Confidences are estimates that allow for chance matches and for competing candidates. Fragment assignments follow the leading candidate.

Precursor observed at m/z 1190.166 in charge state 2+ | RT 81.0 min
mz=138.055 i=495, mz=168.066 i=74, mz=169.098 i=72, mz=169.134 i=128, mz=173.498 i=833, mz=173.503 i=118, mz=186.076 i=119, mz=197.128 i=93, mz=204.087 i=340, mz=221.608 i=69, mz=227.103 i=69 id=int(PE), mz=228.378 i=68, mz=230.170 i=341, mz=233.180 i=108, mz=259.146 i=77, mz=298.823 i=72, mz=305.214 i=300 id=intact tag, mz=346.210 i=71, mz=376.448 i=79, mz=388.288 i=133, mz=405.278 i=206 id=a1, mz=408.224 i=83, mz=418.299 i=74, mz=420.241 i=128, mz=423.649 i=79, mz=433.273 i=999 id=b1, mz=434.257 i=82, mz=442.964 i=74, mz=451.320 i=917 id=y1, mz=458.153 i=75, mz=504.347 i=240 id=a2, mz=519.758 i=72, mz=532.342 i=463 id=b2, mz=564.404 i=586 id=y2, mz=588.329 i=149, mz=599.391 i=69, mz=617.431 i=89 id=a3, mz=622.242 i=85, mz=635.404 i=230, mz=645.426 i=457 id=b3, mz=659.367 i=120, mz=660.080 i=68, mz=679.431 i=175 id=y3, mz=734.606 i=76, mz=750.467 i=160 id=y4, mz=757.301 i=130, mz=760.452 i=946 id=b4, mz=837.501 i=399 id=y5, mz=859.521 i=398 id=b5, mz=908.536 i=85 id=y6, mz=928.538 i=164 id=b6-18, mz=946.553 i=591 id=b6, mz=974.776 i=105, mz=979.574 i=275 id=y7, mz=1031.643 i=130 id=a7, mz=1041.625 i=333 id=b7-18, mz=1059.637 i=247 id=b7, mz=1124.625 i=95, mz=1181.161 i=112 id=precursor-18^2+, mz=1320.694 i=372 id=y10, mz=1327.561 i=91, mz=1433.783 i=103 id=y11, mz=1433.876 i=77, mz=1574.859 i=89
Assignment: [TMTpro]-QVIDVSLPEDAASADLK[TMTpro]
Chance of being right: 99%
Elemental formula: C92[13C]14H177N21[15N]4O35
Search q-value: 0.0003
Observed mass: 2378.317 Da

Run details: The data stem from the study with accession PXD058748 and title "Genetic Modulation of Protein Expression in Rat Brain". The sample was taken from Rattus norvegicus. Conditions of this sample: material: whole brain. Protease for the digest: trypsin. Tandem mass spectra were obtained on Orbitrap Fusion by means of HCD fragmentation.